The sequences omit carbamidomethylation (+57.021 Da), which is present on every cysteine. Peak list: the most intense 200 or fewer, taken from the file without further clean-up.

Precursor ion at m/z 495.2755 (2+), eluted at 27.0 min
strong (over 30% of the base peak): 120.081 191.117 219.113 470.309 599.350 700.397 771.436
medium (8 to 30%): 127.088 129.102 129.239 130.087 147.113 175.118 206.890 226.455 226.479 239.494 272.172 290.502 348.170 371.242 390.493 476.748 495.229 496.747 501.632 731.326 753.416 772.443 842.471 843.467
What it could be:
  FAATEVVPR: 99%
Mods: none
Precursor error: +2.3 ppm
Share of listed intensity explained: 70%
Residues whose order the peaks leave open: none
Fragment assignments: 175.118 (y(1)), 272.172 (y(2)), 371.242 (y(3)), 470.309 (y(4)), 599.350 (y(5)), 700.397 (y(6)), 771.436 (y(7)), 842.471 (y(8)), 219.113 (b(2)), 753.416 (y(7)-18), 191.117 (a(2)), 120.081 (imm. F), 772.443 (y(7) 13C), 843.467 (y(8) 13C)

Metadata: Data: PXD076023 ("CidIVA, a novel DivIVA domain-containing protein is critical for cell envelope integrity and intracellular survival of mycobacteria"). Digestion protease: trypsin. Instrument: orbitrap (fragmentation by HCD).